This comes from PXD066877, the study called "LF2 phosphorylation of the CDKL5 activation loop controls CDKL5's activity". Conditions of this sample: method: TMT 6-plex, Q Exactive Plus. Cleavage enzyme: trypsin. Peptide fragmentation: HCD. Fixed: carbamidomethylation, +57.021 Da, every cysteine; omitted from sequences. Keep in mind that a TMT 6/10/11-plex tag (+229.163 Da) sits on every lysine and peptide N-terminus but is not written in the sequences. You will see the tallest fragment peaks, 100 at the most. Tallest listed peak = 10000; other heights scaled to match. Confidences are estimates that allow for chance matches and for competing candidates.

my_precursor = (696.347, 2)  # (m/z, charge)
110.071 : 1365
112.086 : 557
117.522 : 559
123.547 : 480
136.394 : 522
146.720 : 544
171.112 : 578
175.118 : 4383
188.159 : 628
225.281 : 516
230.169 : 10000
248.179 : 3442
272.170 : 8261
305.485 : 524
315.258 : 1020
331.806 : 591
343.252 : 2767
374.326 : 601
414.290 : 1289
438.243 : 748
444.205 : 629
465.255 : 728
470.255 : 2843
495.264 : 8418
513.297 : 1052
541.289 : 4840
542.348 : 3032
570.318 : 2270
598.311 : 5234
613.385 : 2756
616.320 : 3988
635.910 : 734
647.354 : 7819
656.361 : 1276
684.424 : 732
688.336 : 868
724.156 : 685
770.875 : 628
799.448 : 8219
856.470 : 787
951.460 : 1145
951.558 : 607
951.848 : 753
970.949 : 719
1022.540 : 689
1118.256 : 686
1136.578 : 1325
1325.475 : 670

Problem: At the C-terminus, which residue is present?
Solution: R = arginine.

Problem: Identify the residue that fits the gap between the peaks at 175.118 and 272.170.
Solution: A gap of 97.052 fits proline (P), residue mass 97.053.

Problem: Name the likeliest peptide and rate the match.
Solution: LAQAADGPS[Phospho]PR
Estimated confidence: near certain, 99%

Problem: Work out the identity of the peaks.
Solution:
* 230.169 = tag ion
* 495.264 = y5-H3PO4
* 272.170 = y2
* 799.448 = b6
* 647.354 = parent-H3PO4++
* 175.118 = y1
* 542.348 = b3
* 343.252 = b1
* 613.385 = b4
* 414.290 = b2
* 951.460 = y10-H3PO4
* 315.258 = a1
* 856.470 = b7
* 438.243 = y4-H3PO4
* 684.424 = b5
* 1022.540 = b9-H3PO4
* 112.086 = immonium R-NH3